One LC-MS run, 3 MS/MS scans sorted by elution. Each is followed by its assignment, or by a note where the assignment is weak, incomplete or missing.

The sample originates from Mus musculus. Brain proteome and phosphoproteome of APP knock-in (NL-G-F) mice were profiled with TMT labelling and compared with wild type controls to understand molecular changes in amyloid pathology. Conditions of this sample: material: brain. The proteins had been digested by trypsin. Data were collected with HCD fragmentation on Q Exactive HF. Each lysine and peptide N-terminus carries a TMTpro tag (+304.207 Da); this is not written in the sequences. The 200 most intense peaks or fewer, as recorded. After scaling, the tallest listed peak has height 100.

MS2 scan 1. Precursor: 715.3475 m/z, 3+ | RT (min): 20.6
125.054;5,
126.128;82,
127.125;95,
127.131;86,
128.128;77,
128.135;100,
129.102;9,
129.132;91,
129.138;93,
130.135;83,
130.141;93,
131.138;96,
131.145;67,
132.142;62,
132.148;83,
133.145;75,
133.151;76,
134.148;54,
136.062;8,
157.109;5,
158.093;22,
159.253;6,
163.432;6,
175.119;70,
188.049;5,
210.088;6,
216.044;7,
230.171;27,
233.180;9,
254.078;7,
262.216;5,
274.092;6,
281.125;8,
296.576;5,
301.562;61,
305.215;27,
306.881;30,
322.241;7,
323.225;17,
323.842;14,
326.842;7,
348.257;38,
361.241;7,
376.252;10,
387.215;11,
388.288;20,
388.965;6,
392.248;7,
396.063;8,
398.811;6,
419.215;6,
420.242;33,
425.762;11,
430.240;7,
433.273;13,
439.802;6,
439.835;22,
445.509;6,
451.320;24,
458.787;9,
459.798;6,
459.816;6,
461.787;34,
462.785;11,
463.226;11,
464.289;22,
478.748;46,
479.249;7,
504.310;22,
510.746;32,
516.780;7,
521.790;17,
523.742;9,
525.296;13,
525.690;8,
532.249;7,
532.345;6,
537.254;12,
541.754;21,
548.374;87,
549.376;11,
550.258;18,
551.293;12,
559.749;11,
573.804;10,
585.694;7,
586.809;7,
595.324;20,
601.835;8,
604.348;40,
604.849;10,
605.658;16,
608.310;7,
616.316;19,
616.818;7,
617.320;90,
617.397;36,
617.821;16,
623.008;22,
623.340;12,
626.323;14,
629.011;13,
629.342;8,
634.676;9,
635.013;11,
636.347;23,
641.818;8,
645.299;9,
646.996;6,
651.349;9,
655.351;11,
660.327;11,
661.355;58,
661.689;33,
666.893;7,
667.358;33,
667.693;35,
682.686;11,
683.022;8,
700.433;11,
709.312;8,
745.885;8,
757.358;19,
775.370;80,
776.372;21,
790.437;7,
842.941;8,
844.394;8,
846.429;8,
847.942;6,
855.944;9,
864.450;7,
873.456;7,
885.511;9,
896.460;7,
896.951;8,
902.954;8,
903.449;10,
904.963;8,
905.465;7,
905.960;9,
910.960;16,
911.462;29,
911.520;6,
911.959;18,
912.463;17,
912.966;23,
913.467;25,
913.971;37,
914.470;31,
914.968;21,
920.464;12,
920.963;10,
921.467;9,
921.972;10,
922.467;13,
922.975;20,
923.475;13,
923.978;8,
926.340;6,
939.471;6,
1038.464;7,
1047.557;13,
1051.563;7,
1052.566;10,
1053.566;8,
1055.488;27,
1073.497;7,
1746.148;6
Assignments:
  175.119 y1 +R
  463.226 y5
  550.258 y6 +S
  775.370 y8 +PQ
  376.252 b1 +A
  433.273 b2 +G
  504.310 b3 +A
  617.397 b4 +L
  601.835 b9^2
  157.109 y1-H2O
  158.093 y1-NH3
  532.249 y6-H2O
  757.358 y8-H2O
  844.394 y9-H3PO4
  1055.488 y11-H3PO4
  641.818 y13-H3PO4^2
  700.433 b5-CH4SO
  636.347 b10-H3PO4^2
  864.450 b15-H3PO4^2
  348.257 a1
  682.686 parent-H3PO4^3
  305.215 intact tag
  126.128 tag reporter
  127.125 tag reporter
  127.131 tag reporter
  128.128 tag reporter
  128.135 tag reporter
  129.132 tag reporter
  129.138 tag reporter
  130.135 tag reporter
  130.141 tag reporter
  131.138 tag reporter
  131.145 tag reporter
  132.142 tag reporter
  132.148 tag reporter
  133.145 tag reporter
  133.151 tag reporter
  134.148 tag reporter
  683.022 parent-H3PO4^3 M+1
  776.372 y8 M+1
Likeliest peptide: AGALM(+15.99)ARPNS(+79.97)PQSSGSGR
Assignment confidence: very strong, 99%
Competing matches: -
Formula: C77[13C]7H144N27[15N]2O32PS; Intensity explained: 49%; Backbone bonds with an ion: 9 of 17; Observed mass: 2143.021 Da

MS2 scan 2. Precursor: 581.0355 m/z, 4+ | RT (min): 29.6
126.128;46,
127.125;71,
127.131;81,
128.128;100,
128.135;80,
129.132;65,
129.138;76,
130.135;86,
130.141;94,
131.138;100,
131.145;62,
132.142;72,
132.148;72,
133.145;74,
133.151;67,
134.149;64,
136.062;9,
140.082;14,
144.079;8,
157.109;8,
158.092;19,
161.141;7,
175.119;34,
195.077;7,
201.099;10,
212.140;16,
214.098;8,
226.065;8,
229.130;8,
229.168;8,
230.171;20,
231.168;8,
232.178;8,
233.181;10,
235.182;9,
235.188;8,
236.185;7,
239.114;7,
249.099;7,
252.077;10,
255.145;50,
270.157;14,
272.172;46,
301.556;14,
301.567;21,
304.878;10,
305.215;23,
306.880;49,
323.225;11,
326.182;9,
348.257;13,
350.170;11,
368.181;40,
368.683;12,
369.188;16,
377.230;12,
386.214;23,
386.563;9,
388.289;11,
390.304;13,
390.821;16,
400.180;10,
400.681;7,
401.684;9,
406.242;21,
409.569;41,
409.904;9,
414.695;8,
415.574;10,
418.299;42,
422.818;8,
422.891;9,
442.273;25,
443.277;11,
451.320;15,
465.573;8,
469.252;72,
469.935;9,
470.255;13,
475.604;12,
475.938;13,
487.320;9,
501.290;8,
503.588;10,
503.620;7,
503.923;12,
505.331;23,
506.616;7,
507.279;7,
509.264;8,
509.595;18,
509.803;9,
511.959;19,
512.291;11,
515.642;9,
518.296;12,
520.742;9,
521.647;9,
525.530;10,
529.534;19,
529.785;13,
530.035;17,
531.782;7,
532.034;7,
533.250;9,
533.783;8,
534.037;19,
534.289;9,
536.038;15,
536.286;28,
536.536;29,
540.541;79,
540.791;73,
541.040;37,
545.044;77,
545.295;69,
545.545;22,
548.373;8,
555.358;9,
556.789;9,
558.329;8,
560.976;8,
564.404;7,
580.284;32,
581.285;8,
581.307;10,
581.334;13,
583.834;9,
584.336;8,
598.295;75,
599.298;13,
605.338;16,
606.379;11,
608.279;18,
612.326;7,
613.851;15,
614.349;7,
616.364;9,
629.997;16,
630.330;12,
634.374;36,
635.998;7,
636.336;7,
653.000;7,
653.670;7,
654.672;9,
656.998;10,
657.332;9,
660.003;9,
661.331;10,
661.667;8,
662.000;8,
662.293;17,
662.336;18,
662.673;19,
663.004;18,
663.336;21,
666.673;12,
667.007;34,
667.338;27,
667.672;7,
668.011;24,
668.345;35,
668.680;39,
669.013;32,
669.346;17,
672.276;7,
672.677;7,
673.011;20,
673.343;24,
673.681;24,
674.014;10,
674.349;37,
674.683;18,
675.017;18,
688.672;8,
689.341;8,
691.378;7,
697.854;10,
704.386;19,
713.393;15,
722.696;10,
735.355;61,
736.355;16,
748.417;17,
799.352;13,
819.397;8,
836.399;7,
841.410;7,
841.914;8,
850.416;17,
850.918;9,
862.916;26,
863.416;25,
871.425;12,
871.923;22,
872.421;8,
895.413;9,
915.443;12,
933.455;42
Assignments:
  175.119 y1 +R
  272.172 y2 +P
  386.214 y3 +N
  533.250 y4 +M(+15.99)
  662.293 y5 +E
  799.352 y6 +H
  400.180 y6^2
  418.299 b1 +I
  505.331 b2 +S
  634.374 b3 +E
  748.417 b4 +N
  501.290 b6^2 +PR
  386.563 b7^3 +R
  157.109 y1-H2O
  158.092 y1-NH3
  255.145 y2-NH3
  469.252 y4-CH4SO
  598.295 y5-CH4SO
  735.355 y6-CH4SO
  368.181 y6-CH4SO^2
  836.399 y7-CH4SO
  933.455 y8-CH4SO
  487.320 b2-H2O
  616.364 b3-H2O
  613.851 b8-H3PO4^2
  390.304 a1
  606.379 a3
  305.215 intact tag
  126.128 tag reporter
  127.125 tag reporter
  127.131 tag reporter
  128.128 tag reporter
  128.135 tag reporter
  129.132 tag reporter
  129.138 tag reporter
  130.135 tag reporter
  130.141 tag reporter
  131.138 tag reporter
  131.145 tag reporter
  132.142 tag reporter
  132.148 tag reporter
  133.145 tag reporter
  133.151 tag reporter
  134.149 tag reporter
  368.683 y6-CH4SO^2 M+1
  400.681 y6^2 M+1
  470.255 y4-CH4SO M+1
  599.298 y5-CH4SO M+1
  614.349 b8-H3PO4^2 M+1
  736.355 y6-CH4SO M+1
Likeliest peptide: ISENPRRS(+79.97)PTHEM(+15.99)NPR
Assignment confidence: moderate, 80%
Competing matches: ISENPRRSPT(+79.97)HEM(+15.99)NPR, very weak, 15%
Observed mass: 2320.113 Da

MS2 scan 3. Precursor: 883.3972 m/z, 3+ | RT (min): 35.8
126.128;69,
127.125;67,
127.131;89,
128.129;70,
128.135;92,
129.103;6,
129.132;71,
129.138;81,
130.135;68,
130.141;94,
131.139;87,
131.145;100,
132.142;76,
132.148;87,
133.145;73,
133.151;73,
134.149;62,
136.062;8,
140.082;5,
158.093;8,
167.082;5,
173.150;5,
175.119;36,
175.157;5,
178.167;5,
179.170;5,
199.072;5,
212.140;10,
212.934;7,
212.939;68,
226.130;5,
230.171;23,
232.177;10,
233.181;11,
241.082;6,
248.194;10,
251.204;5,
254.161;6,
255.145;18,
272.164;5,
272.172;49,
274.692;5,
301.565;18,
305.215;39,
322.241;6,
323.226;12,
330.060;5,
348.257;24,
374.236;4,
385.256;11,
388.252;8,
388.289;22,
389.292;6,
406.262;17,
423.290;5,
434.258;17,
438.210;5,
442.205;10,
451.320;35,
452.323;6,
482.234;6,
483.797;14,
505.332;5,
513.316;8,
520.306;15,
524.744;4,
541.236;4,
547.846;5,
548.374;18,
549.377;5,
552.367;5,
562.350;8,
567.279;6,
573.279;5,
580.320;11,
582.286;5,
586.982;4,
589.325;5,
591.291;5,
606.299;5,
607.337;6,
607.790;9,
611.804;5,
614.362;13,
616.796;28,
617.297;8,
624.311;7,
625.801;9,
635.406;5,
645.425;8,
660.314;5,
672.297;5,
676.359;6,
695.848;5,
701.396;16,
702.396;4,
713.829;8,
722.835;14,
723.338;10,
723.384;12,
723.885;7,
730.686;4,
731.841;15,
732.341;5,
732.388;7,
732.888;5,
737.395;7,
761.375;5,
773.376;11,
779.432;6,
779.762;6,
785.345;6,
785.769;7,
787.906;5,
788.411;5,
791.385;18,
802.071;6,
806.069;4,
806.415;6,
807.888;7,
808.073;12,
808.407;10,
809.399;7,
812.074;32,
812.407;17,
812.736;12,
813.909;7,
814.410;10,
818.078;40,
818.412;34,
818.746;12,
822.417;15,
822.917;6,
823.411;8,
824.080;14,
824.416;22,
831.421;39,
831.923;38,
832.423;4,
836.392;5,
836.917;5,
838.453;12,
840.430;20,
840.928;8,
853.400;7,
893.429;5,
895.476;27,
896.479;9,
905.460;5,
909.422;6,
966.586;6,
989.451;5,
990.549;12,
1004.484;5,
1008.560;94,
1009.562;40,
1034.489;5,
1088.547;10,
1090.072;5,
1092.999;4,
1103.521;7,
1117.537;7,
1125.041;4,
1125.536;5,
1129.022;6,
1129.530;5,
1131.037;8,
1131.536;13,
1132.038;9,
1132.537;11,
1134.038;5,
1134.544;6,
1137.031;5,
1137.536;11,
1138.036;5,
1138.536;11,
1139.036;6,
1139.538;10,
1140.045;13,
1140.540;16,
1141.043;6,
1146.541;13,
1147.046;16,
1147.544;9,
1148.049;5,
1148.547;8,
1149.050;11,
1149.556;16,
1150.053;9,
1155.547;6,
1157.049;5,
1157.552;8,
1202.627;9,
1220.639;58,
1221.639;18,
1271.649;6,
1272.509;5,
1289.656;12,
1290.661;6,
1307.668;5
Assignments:
  175.119 y1 +R
  272.172 y2 +P
  385.256 y3 +I
  513.316 y4 +Q
  614.362 y5 +T
  701.396 y6 +S
  838.453 y7 +H
  895.476 y8 +G
  1008.560 y9 +L
  1220.639 y11 +PD
  406.262 b1 +T
  520.306 b2 +N
  607.337 b3 +S
  158.093 y1-NH3
  254.161 y2-H2O
  255.145 y2-NH3
  990.549 y9-H2O
  1202.627 y11-H2O
  1289.656 y12-H3PO4
  723.384 y13-H3PO4^2
  787.906 y14-H3PO4^2
  831.421 y15-H3PO4^2
  589.325 b3-H2O
  676.359 b4-H3PO4
  791.385 b5-H3PO4
  582.286 b8-H3PO4^2
  305.215 intact tag
  126.128 tag reporter
  127.125 tag reporter
  127.131 tag reporter
  128.129 tag reporter
  128.135 tag reporter
  129.132 tag reporter
  129.138 tag reporter
  130.135 tag reporter
  130.141 tag reporter
  131.139 tag reporter
  131.145 tag reporter
  132.142 tag reporter
  132.148 tag reporter
  133.145 tag reporter
  133.151 tag reporter
  134.149 tag reporter
  702.396 y6 M+1
  723.885 y13-H3PO4^2 M+1
  788.411 y14-H3PO4^2 M+1
  831.923 y15-H3PO4^2 M+1
  832.423 y15-H3PO4^2 M+2
  896.479 y8 M+1
  1009.562 y9 M+1
  1221.639 y11 M+1
  1290.661 y12-H3PO4 M+1
Likeliest peptide: TNSS(+79.97)DSERS(+79.97)PDLGHSTQIPR
Assignment confidence: moderate, 65%
Competing matches: TNSSDS(+79.97)ERS(+79.97)PDLGHSTQIPR, very weak, 30%
Observed mass: 2647.170 Da